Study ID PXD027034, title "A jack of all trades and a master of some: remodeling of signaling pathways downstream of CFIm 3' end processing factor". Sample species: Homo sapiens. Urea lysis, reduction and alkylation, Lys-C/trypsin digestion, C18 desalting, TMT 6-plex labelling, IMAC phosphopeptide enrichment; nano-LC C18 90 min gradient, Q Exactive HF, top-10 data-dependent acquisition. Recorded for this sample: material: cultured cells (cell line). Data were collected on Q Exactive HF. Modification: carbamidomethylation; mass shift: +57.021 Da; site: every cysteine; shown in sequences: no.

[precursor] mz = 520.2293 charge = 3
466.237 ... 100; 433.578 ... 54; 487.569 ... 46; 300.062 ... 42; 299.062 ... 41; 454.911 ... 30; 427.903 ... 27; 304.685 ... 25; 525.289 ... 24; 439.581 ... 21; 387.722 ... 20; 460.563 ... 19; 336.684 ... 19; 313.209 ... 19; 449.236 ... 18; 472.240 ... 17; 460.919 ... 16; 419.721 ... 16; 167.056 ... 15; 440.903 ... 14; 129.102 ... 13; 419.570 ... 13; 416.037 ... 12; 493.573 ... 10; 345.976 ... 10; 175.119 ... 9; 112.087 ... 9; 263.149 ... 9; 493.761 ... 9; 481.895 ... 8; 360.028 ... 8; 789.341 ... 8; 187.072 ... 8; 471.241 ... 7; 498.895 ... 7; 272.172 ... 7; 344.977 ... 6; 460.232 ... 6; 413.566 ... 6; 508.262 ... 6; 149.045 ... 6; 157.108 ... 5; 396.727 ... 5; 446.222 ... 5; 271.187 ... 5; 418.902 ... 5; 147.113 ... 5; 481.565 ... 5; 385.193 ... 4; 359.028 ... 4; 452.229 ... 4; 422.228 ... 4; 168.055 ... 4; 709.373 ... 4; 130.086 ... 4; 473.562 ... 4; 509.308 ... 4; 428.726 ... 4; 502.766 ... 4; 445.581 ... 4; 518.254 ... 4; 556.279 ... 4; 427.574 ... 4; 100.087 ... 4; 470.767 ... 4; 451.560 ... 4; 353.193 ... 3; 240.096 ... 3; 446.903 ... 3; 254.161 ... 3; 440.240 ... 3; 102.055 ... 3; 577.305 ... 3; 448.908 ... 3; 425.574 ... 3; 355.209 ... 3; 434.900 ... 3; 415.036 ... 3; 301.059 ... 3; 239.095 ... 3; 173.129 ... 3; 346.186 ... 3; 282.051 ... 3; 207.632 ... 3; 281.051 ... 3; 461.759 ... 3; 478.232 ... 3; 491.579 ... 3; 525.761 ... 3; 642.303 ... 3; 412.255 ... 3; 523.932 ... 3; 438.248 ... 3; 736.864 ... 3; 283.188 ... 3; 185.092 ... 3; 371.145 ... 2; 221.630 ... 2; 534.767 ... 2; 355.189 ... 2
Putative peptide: RRET(+79.97)PS(+79.97)PRPM(+15.99)R
Confidence in the match: almost certain
PTMs: phosphorylation on T4, phosphorylation on S6 and oxidation on M10; Precursor mass error: +1.5 ppm; Explained intensity: 21%; Measured neutral mass: 1557.666 Da
What each peak is:
175.119  y1
336.684  y5(2+)
313.209  b2
157.108  b2(2+)
221.630  b3(2+)
355.209  y3-64
304.685  y5-64(2+)
419.721  y7-98(2+)
525.289  b4-98
263.149  b4-98(2+)
789.341  b6-98
487.569  precursor-98(3+)
498.895  precursor-64(3+)
102.055  immonium E
112.087  immonium R-17